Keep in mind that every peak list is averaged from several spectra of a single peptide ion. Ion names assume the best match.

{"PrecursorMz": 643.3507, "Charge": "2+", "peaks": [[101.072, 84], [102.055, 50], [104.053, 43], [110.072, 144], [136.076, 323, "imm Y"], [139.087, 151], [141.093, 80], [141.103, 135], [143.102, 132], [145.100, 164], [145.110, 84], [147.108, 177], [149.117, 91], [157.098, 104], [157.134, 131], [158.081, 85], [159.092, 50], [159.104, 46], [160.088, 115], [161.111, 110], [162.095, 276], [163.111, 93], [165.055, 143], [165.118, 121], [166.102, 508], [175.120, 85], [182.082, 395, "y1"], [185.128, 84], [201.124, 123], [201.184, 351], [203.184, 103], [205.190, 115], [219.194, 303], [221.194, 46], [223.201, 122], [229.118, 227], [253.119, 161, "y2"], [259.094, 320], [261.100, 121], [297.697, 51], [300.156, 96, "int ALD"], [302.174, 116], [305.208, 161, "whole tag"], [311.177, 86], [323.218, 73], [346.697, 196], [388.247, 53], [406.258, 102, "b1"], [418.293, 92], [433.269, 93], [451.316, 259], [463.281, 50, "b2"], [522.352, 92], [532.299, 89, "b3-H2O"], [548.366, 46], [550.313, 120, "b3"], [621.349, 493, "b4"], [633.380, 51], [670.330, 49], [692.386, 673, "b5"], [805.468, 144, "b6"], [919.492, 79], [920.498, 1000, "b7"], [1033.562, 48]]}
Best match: [+304.2054]-TGSAALDLAY
Certainty: 0.99
Modifications: an iTRAQ 8-plex tag on the N-terminus; Molecular formula: C50[13C]7H92N13[15N]O19; Calculated monoisotopic mass: 1284.6868 Da; Matched intensity: 37%; Backbone bonds with an ion: 9 of 9; Protein match: Nus factor SuhB (suhB, P0ADG4); Position in protein: 185-194; Taxon: Escherichia coli; Residues whose order the peaks leave open: none

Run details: Species sampled: Escherichia coli. The fragmentation method was HCD.